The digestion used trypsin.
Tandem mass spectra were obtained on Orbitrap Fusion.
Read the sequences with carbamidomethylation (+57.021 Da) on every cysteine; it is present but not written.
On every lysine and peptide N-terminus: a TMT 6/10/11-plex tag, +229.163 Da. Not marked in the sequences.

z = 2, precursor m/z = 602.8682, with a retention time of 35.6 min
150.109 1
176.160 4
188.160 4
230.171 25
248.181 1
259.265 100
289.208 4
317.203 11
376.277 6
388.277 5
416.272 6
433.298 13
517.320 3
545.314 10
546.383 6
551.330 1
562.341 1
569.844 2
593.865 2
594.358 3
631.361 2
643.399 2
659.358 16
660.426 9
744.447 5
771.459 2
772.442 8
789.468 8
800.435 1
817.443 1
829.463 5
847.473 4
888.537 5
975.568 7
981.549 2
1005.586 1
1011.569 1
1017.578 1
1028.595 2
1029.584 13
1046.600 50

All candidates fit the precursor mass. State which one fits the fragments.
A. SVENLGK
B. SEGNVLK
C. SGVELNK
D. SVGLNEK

A, SVENLGK. For the b and y ions, the match counts are 12 for A, 4 for B, 4 for C and 6 for D.

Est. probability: 0.99
Ion assignments:
y1 376.277
y2 433.298
y3 546.383
y4 660.426
y5 789.468
y6 888.537
b1 317.203
b2 416.272
b3 545.314
b4 659.358
b5 772.442
b6 829.463
y4-NH3 643.399
y5-H2O 771.459
a1 289.208
a2 388.277
a3 517.320
a4 631.361
a5 744.447
prec-H2O++ 593.865
prec-NH3++ 594.358
intact tag 230.171